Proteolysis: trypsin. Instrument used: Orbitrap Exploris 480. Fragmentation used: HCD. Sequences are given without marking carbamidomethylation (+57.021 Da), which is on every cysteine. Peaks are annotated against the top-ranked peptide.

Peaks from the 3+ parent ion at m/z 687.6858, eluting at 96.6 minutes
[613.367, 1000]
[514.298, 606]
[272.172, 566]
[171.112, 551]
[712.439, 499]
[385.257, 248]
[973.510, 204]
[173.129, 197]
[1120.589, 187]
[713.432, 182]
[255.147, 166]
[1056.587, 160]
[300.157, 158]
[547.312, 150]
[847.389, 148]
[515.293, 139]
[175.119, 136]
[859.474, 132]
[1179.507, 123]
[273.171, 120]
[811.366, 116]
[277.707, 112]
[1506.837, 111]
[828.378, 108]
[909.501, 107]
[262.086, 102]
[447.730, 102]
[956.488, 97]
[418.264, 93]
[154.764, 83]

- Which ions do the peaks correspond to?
  y1 175.119, y2 272.172, y3 385.257, y4 514.298, y5 613.367, y6 712.439, y7 859.474, y8 973.510, y9 1120.589, b2 171.112, b3 300.157, b9 828.378, y2-NH3 255.147, y8-NH3 956.488, y9-CH4SO 1056.587, b9-NH3 811.366, int(NM(+15.99)) 262.086

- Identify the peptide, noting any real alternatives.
  AVEANANTGIFNM(+15.99)VVEIPR
Chance of being right: 99%

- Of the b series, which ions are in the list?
  b2, b3 and b9.

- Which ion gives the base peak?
  The ion y5 accounts for m/z 613.367: the last 5 residues (VEIPR), charge 1+.